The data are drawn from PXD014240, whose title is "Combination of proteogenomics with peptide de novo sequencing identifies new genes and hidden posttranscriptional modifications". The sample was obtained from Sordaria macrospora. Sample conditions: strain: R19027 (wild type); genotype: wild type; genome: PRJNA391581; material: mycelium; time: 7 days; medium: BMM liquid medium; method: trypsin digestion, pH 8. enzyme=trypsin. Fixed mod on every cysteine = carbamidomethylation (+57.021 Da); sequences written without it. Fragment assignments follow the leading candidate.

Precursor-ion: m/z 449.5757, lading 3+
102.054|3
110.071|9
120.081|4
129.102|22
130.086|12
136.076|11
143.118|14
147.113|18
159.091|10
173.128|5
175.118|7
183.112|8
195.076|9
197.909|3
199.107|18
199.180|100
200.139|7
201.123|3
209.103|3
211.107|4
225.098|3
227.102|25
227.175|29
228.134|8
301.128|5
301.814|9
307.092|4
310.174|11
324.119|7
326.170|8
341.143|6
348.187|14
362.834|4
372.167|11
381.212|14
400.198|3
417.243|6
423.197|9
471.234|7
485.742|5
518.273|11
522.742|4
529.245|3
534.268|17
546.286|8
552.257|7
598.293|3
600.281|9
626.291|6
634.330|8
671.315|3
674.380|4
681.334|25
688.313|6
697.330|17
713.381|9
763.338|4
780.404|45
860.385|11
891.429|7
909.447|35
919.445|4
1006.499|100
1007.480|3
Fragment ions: 147.11 -> y1 +K, 310.17 -> y2 +Y, 381.21 -> y3 +A, 518.27 -> y4 +H, 681.33 -> y5 +Y, 780.40 -> y6 +V, 909.45 -> y7 +E, 1006.50 -> y8 +P, 227.18 -> b2 +LL, 129.10 -> y1-H2O, 130.09 -> y1-NH3, 891.43 -> y7-H2O, 552.26 -> y9-NH3++, 199.18 -> a2, 199.11 -> internal-PE-CO, 200.14 -> internal-LN-CO, 209.10 -> internal-HA, 227.10 -> internal-PE, 228.13 -> internal-LN, 301.13 -> internal-YH, 326.17 -> internal-PEV, 341.14 -> internal-NPE, 372.17 -> internal-YHA, 400.20 -> internal-VYH, 471.23 -> internal-VYHA, 626.29 -> internal-PEVYH, 697.33 -> internal-PEVYHA, 102.05 -> imm E, 110.07 -> imm H, 136.08 -> imm Y
Best candidate: LLNPEVYHAYK, probability 99%
Modified residues: none; Chemical formula: C64H95N15O17; Monoisotopic mass: 1345.7030 Da; Precursor error: +1.7 ppm